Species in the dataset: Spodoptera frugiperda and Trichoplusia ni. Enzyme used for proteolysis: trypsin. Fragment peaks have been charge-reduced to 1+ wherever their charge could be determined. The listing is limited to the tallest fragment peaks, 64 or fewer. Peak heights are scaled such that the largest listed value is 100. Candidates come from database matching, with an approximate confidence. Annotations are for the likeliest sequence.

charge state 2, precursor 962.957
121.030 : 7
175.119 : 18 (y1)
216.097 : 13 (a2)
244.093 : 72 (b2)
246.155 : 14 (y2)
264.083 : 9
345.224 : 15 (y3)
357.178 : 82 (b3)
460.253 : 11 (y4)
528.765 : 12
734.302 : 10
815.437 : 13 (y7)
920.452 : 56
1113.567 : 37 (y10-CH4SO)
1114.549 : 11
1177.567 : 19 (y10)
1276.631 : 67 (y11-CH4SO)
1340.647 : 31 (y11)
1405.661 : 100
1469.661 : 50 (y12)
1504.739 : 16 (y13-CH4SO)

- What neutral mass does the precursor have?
  Evaluating 2 × (m/z − 1.00728) gives 1923.899 Da.

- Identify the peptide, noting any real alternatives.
  - NELVEYSQM(ox)QNIDVAR, probability 99%

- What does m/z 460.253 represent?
  It is y4 at m/z 460.253: the last 4 residues (DVAR), charge 1+.

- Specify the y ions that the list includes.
  y1, y2, y3, y4, y7, y10, y11 and y12.

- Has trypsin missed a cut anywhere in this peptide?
  Count: 0.